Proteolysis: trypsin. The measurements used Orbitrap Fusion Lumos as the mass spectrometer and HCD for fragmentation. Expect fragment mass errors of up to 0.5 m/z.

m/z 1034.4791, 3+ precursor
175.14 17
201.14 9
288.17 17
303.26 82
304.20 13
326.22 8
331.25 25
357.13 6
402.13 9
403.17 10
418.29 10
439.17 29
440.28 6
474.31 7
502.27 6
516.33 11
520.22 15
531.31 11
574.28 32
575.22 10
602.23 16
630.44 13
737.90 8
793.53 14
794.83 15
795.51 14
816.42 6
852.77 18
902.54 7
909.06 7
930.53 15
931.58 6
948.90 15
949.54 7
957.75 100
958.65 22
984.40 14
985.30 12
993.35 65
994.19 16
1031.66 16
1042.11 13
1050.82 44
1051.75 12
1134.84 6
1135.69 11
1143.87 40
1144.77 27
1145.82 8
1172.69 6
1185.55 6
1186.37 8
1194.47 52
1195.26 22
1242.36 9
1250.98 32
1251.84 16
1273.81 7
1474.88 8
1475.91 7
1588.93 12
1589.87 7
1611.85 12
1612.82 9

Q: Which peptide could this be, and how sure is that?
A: AESC[Trioxidation]YLTWDAPLDNGGSEITHYVIDKR, high, 90%

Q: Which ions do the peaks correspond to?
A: y1 (175.14) | b2 (201.14) | b3 (288.17) | y2 (303.26) | y3 (418.29) | b4 (439.17) | b4 13C (440.28) | y8++ (516.33) | y4 (531.31) | a5 (574.28) | b5 (602.23) | y5 (630.44) | y13++ (737.90) | y6 (793.53) | y14++ (794.83) | b7 (816.42) | y15++ (852.77) | y16++ (909.06) | y7 (930.53) | y7 13C (931.58) | y17++ (957.75) | b8-H2O (984.40) | y18++ (993.35) | y8 (1031.66) | y19++ (1050.82) | y20-H2O++ (1134.84) | y20++ (1143.87) | y21++ (1194.47) | y22++ (1250.98) | y10 (1273.81) | y13 (1474.88) | y13 13C (1475.91) | y14 (1588.93) | y14 13C (1589.87)

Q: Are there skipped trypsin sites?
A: After K26; 1 in total.

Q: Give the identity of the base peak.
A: m/z 957.75 corresponds to y17++, i.e. the last 17 residues (PLDNGGSEITHYVIDKR), charge 2+.